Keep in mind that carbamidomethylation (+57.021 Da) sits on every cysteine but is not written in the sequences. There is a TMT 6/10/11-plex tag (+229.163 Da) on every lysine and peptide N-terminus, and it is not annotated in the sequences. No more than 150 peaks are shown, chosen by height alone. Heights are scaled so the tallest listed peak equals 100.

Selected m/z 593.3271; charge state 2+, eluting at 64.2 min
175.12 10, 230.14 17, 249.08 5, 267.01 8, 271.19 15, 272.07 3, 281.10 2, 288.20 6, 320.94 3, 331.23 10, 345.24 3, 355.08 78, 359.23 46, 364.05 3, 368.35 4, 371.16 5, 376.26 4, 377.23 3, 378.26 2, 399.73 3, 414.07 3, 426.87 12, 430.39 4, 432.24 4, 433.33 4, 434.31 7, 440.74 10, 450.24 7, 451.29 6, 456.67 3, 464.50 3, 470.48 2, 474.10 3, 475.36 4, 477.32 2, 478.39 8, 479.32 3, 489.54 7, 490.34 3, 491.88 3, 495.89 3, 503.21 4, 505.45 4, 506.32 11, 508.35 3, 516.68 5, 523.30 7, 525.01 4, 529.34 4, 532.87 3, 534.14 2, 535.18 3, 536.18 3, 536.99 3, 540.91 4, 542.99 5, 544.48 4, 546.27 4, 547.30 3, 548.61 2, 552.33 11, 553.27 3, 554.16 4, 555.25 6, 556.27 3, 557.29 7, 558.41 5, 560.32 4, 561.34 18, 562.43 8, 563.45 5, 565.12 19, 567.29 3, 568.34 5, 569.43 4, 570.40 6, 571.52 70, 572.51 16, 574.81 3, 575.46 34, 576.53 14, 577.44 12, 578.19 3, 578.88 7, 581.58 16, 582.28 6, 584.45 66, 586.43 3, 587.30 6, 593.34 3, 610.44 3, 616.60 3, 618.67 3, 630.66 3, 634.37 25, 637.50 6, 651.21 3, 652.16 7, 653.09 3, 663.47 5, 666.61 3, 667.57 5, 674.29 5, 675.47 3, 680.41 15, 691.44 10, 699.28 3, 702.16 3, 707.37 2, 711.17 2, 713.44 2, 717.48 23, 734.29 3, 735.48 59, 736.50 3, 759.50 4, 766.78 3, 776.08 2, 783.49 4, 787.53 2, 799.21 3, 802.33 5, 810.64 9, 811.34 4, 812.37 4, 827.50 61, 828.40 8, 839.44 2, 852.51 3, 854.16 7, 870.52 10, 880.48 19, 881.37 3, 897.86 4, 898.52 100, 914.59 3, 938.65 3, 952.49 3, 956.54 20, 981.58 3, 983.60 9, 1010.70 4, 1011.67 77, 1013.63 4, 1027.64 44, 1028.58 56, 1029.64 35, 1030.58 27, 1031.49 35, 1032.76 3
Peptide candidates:
- EFQTYIR: 0.99
Chemical formula: C52[13C]4H85N12[15N]O15
Calculated monoisotopic mass: 1184.6393 Da
Mass error: +0.3 ppm
Explained intensity: 38%
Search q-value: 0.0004
Source protein: AP-3 complex subunit beta-2 (AP3B2, Q13367)
Position in protein: 413-419
Species: Homo sapiens
Order not shown by the fragments: none
Fragment ions:
y(1)	175.12
y(2)-NH3	271.19
y(2)	288.20
a(1)	331.23
b(1)	359.23
y(3)-NH3	434.31
b(2)	506.32
y(4)	552.33
y(4) iso1	553.27
parent-H2O++	584.45
b(3)	634.37
y(5)	680.41
b(4)-H2O	717.48
b(4)	735.48
b(4) iso1	736.50
y(6)	827.50
y(6) iso1	828.40
a(5)	870.52
b(5)-H2O	880.48
b(5)-H2O iso1	881.37
b(5)	898.52
a(6)	983.60
b(6)	1011.67

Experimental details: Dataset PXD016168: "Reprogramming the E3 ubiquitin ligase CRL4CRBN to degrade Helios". The sample comes from Homo sapiens. The sample: run type: fraction series; strain: Jurkat; material: cells; health: T-cell acute lymphoblastic leukemia cell line; time: 4 hours; tmt channels: vehicle (DMSO) x3, ALV1 1 µM, ALV2 1 µM; fraction: 22. Peptides were generated by digestion with trypsin. Setup: Orbitrap Fusion Lumos, CID. Fragment masses are of low resolution, good to about 0.5 m/z.